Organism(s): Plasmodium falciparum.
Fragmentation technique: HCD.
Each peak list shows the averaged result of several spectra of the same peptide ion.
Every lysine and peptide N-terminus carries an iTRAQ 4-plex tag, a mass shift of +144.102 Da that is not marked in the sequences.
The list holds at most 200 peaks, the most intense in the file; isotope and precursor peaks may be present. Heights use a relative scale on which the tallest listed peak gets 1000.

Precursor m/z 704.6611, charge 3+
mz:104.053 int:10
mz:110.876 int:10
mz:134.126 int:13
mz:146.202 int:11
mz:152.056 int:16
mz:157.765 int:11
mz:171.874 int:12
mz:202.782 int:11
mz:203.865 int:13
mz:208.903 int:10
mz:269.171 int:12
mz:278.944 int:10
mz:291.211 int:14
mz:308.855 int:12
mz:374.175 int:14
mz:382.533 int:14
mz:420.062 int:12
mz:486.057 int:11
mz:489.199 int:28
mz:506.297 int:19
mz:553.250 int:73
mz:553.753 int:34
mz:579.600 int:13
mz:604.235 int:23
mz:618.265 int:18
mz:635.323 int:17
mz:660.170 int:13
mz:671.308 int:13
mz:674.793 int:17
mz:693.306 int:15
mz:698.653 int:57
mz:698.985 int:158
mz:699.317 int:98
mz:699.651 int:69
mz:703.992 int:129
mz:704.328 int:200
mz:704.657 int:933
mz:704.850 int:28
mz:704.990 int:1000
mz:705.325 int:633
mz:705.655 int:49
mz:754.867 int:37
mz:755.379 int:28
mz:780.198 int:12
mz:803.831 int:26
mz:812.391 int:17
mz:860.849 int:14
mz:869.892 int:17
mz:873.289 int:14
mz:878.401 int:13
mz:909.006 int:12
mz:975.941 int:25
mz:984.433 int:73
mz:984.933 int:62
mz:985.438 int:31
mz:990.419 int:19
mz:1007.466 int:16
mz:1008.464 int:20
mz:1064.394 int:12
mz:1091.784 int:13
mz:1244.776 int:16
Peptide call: NDDDKNDENEENTK
P(correct): 99%
Modifications: only the fixed ones
Share of listed intensity explained: 79%
From protein: Putative histone-lysine N-methyltransferase 1 (SET1, C6KTD2)
Position in protein: 1597-1610
Order not fixed by the main ion series: N1-D2, K5-D7
Labelled peaks:
291.211 y(1)
374.175 b(2)
489.199 b(3)
506.297 y(3)
553.250 b(7)^2
553.753 b(7)^2 iso1
604.235 b(4)
635.323 y(4)
674.793 b(9)^2
698.653 precursor-H2O^3
698.985 precursor-NH3^3
699.317 precursor-NH3^3 iso1
699.651 precursor-NH3^3 iso2
704.657 precursor^3
704.990 precursor^3 iso1
705.325 precursor^3 iso2
705.655 precursor^3 iso3
754.867 y(10)^2
755.379 y(10)^2 iso1
803.831 b(11)^2
812.391 y(11)^2
860.849 b(12)^2
869.892 y(12)^2
878.401 y(6)
990.419 y(7)-NH3
1007.466 y(7)
1008.464 y(7) iso1